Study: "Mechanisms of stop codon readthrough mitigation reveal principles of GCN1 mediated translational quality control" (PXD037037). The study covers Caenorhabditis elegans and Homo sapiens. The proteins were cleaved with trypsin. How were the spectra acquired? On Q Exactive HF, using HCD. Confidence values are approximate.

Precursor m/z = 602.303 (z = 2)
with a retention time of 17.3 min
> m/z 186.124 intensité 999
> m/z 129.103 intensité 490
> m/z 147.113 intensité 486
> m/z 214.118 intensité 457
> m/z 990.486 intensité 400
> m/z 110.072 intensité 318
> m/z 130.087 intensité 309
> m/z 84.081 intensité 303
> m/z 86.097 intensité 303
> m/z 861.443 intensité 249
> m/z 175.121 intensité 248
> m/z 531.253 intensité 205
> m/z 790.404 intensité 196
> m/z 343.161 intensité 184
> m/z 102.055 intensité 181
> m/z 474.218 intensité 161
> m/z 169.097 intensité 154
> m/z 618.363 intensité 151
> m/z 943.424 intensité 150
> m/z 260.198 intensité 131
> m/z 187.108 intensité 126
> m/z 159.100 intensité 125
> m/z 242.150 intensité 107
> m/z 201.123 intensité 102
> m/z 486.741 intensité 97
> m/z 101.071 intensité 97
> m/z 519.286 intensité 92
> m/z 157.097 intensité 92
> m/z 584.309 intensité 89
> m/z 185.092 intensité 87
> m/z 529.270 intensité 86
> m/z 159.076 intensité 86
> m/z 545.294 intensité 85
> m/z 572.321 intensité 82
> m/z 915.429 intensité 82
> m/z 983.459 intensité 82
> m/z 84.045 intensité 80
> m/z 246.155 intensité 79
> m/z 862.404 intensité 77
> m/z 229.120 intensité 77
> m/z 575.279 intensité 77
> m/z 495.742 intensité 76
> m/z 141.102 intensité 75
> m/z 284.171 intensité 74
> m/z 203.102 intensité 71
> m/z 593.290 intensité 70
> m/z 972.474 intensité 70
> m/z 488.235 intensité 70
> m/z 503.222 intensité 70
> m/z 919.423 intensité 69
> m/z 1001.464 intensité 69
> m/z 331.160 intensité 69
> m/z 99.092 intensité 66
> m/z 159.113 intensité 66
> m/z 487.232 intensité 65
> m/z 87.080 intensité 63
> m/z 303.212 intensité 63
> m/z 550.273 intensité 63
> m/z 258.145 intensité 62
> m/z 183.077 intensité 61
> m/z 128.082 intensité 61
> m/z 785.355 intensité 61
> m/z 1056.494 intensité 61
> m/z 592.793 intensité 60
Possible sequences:
- NVEAGDVSERK (99%)
Chemical formula: C48H82N16O20
Calculated mass: 1202.5891 Da
Share of listed intensity explained: 58%
Bond coverage: 7 of 10
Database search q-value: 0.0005
Protein: Polypeptide N-acetylgalactosaminyltransferase 3 (gly-3, P34678)
Observed mass: 1202.591 Da
Order not fixed by the main ion series: N1-V2, G5-D6, S8-E9
Peak identities:
> m/z 186.124 intensité 999 "a2"
> m/z 129.103 intensité 490 "y1-H2O"
> m/z 147.113 intensité 486 "y1"
> m/z 214.118 intensité 457 "b2"
> m/z 990.486 intensité 400 "y9"
> m/z 110.072 intensité 318 "?"
> m/z 130.087 intensité 309 "y1-NH3"
> m/z 84.081 intensité 303 "K-NH3 immonium"
> m/z 86.097 intensité 303 "?"
> m/z 861.443 intensité 249 "y8"
> m/z 175.121 intensité 248 "?"
> m/z 531.253 intensité 205 "?"
> m/z 790.404 intensité 196 "y7"
> m/z 343.161 intensité 184 "b3"
> m/z 102.055 intensité 181 "E immonium"
> m/z 474.218 intensité 161 "?"
> m/z 169.097 intensité 154 "internal VS-H2O"
> m/z 618.363 intensité 151 "y5"
> m/z 943.424 intensité 150 "?"
> m/z 260.198 intensité 131 "?"
> m/z 187.108 intensité 126 "internal VS"
> m/z 159.100 intensité 125 "?"
> m/z 242.150 intensité 107 "?"
> m/z 201.123 intensité 102 "internal VE-CO"
> m/z 486.741 intensité 97 "y9-H2O^2"
> m/z 101.071 intensité 97 "?"
> m/z 519.286 intensité 92 "y4"
> m/z 157.097 intensité 92 "?"
> m/z 584.309 intensité 89 "?"
> m/z 185.092 intensité 87 "?"
> m/z 529.270 intensité 86 "?"
> m/z 159.076 intensité 86 "?"
> m/z 545.294 intensité 85 "?"
> m/z 572.321 intensité 82 "?"
> m/z 915.429 intensité 82 "?"
> m/z 983.459 intensité 82 "?"
> m/z 84.045 intensité 80 "E-H2O immonium"
> m/z 246.155 intensité 79 "?"
> m/z 862.404 intensité 77 "?"
> m/z 229.120 intensité 77 "internal VE"
> m/z 575.279 intensité 77 "?"
> m/z 495.742 intensité 76 "y9^2"
> m/z 141.102 intensité 75 "?"
> m/z 284.171 intensité 74 "?"
> m/z 203.102 intensité 71 "?"
> m/z 593.290 intensité 70 "prec-H2O^2"
> m/z 972.474 intensité 70 "y9-H2O"
> m/z 488.235 intensité 70 "?"
> m/z 503.222 intensité 70 "?"
> m/z 919.423 intensité 69 "?"
> m/z 1001.464 intensité 69 "?"
> m/z 331.160 intensité 69 "?"
> m/z 99.092 intensité 66 "?"
> m/z 159.113 intensité 66 "internal VS-CO"
> m/z 487.232 intensité 65 "y9-NH3^2"
> m/z 87.080 intensité 63 "?"
> m/z 303.212 intensité 63 "y2"
> m/z 550.273 intensité 63 "?"
> m/z 258.145 intensité 62 "?"
> m/z 183.077 intensité 61 "?"
> m/z 128.082 intensité 61 "?"
> m/z 785.355 intensité 61 "?"
> m/z 1056.494 intensité 61 "?"
> m/z 592.793 intensité 60 "?"